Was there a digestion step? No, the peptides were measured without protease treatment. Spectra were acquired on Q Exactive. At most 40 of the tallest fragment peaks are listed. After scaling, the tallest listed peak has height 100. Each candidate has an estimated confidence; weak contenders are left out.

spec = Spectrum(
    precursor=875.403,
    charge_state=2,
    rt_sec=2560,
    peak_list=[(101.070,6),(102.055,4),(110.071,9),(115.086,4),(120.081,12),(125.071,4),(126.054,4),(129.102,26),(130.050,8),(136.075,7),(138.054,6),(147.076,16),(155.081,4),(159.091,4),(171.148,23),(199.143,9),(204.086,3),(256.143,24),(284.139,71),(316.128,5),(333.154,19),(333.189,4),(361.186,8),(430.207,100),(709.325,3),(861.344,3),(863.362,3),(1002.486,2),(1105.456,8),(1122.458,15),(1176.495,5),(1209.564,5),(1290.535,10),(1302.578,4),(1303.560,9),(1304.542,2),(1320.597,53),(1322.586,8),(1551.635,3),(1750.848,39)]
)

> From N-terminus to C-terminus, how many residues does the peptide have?
The peptide has 15 residues.

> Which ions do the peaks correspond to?
ion	m/z
y1	147.076
y2	333.154
y3	430.207
y9	1176.495
y10	1290.535
y13	1551.635
b2	199.143
b8	863.362
b12	1320.597
b13²⁺	709.325
y1-NH3	130.050
y2-NH3	316.128
b12-H2O	1302.578
b12-NH3	1303.560
a2	171.148
int. PW-CO	256.143
int. PW	284.139
int. VGGF	361.186
immonium Q	101.070
immonium E	102.055
immonium F	120.081
immonium W	159.091

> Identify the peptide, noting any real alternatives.
VVGGFNC(cam)EKNSQPWQ, probability 99%

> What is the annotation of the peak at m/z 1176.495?
m/z 1176.495 is labelled y9, which refers to the last 9 residues (CEKNSQPWQ), charge 1+.